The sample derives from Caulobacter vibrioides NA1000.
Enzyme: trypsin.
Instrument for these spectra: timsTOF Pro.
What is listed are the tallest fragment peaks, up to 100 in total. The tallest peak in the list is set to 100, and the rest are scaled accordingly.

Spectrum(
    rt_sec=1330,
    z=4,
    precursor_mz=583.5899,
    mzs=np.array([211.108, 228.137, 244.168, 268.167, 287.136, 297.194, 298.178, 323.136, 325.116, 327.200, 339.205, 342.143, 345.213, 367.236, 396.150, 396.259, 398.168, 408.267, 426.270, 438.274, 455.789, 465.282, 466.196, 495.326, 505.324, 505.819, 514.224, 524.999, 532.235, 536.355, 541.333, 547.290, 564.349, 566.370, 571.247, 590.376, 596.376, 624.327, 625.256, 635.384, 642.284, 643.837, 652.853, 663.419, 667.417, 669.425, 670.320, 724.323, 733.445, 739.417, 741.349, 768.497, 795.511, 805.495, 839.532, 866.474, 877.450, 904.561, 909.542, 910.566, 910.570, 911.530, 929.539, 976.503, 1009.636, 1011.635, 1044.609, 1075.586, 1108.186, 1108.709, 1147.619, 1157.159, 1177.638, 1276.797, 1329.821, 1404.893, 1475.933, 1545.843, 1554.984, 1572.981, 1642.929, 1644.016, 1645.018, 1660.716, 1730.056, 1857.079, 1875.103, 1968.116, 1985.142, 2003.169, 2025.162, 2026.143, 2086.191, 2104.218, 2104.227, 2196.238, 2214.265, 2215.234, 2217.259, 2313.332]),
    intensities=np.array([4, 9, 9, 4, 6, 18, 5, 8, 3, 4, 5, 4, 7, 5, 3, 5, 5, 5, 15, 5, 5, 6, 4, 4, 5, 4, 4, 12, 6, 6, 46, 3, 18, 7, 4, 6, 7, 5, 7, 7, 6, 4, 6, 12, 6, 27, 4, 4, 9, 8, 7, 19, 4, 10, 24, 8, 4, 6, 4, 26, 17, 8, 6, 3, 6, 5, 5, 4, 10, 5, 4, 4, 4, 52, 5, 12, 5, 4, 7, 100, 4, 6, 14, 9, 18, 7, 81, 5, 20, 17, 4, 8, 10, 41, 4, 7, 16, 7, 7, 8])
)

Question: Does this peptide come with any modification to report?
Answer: No modifications to list.

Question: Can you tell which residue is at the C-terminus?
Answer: K, that is, lysine.

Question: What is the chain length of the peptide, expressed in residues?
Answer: Residues: 24.

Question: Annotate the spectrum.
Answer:
244.168 → y2 +PK
345.213 → y3 +T
541.333 → y5 +PV
669.425 → y6 +K
768.497 → y7 +V
839.532 → y8 +A
910.570 → y9 +A
455.789 → y9^2+
1009.636 → y10 +V
505.324 → y10^2+
1108.709 → y11 +V
590.376 → y12^2+ +A
1276.797 → y13 +P
426.270 → y13^3+
1404.893 → y14 +K
1475.933 → y15 +A
1572.981 → y16 +P
524.999 → y16^3+
1644.016 → y17 +A
909.542 → y19^2+ +SS
1875.103 → y20 +G
2003.169 → y21 +Q
2104.218 → y22 +T
228.137 → b2 +VQ
327.200 → y3-H2O
1554.984 → y16-H2O
1857.079 → y20-H2O
929.539 → y20-NH3^2+
1985.142 → y21-H2O
2086.191 → y22-H2O
2214.265 → y23-H2O
2215.234 → y23-NH3
211.108 → b2-NH3
670.320 → b7-H2O
741.349 → b8-H2O
652.853 → b14-H2O^2+
1545.843 → b17-H2O
268.167 → internal PAV
287.136 → internal TQG
297.194 → internal PAK
298.178 → internal PVT
367.236 → internal PAVV
396.259 → internal KPAV
438.274 → internal PAVVA
465.282 → internal PAKPA
564.349 → internal PAKPAV

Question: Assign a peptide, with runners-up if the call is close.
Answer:
1. VQTQGSSAPAKPAVVAAVKPVTPK (prob. 99%)

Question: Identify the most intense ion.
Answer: Peak m/z 1572.981 -> y16: the last 16 residues (PAKPAVVAAVKPVTPK), charge 1+.

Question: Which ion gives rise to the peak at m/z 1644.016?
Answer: The signal at m/z 1644.016 corresponds to y17, namely the last 17 residues (APAKPAVVAAVKPVTPK), charge 1+.

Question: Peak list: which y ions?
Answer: y2, y3, y5, y6, y7, y8, y9, y10, y11, y12, y13, y14, y15, y16, y17, y19, y20, y21 and y22.

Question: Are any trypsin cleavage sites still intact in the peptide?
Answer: It has none.